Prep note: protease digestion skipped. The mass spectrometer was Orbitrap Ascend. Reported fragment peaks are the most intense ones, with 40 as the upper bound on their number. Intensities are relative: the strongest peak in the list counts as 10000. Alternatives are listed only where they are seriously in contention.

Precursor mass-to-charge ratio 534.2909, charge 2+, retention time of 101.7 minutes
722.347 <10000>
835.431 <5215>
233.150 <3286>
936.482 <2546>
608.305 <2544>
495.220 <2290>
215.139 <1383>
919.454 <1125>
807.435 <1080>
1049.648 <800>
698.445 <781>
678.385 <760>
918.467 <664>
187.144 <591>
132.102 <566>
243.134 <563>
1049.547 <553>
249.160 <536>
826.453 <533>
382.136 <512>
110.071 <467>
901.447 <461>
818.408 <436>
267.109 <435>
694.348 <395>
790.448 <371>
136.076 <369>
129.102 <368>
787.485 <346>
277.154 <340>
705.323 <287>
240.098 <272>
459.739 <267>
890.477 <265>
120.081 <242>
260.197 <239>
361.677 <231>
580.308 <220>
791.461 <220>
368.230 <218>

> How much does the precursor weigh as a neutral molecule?
1066.567 Da, the result of (m/z minus 1.00728) times 2.

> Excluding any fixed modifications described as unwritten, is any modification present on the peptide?
No, there is none to report.

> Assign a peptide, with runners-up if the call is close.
{"HEDLLNITL": "very high"}

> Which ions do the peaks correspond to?
132.102 -> y1, 233.150 -> y2, 267.109 -> b2, 382.136 -> b3, 495.220 -> b4, 608.305 -> b5, 722.347 -> b6, 361.677 -> b6²⁺, 835.431 -> b7, 936.482 -> b8, 215.139 -> y2-H2O, 705.323 -> b6-NH3, 818.408 -> b7-NH3, 918.467 -> b8-H2O, 919.454 -> b8-NH3, 459.739 -> b8-H2O²⁺, 580.308 -> a5, 694.348 -> a6, 807.435 -> a7, 110.071 -> imm. H

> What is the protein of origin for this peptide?
Kinesin-associated protein 3 (KIFAP3, Q92845), residues 357 to 365.

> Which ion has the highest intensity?
m/z 722.347 is b6: the first 6 residues (HEDLLN), charge 1+.

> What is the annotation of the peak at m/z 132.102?
The identity of the m/z 132.102 peak is y1: the last residue (L), charge 1+.